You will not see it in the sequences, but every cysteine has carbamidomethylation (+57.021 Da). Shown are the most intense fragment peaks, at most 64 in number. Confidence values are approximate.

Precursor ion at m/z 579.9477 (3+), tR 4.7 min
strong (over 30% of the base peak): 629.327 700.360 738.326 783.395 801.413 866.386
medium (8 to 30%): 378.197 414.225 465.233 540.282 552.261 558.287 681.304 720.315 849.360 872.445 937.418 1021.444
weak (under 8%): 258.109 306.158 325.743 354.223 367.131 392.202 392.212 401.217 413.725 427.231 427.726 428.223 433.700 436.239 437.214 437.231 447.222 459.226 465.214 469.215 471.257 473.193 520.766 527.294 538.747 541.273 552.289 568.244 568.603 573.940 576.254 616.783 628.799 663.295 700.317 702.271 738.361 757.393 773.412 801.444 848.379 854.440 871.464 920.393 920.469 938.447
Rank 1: KGEGVSAATAQGESSSGSK
Match confidence: high
Chemical formula: C68H116N22O31 | Calculated monoisotopic mass: 1736.8177 Da | Share of listed intensity explained: 79% | Bond coverage: 11 of 18 | Protein: Histone H2A (H2Abd2, B5LNG0)
Identified fragments:
b7-H2O^2	306.16
y4	378.20
b9-H2O^2	392.20
b10-H2O^2	427.73
y9^2	433.70
y5-H2O	447.22
y5	465.23
y10^2	469.22
b5	471.26
b6-H2O	540.28
y6	552.26
b6	558.29
precursor-H2O^3	573.94
b14-NH3^2	628.80
b7	629.33
y7-H2O	663.30
y7	681.30
b8	700.36
y8-H2O	720.32
y8	738.33
a9	773.41
b9-H2O	783.40
b9	801.41
y9-H2O	848.38
y9-NH3	849.36
b10-H2O	854.44
y9	866.39
b10	872.45
y10-NH3	920.39
y10	937.42
y11-NH3	1021.44

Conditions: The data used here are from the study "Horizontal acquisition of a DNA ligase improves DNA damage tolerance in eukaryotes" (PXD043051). The origin of the sample is Adineta vaga. Sample details: material: whole animal soluble protein extract. Digestion enzyme: trypsin. Spectra were acquired on timsTOF Pro.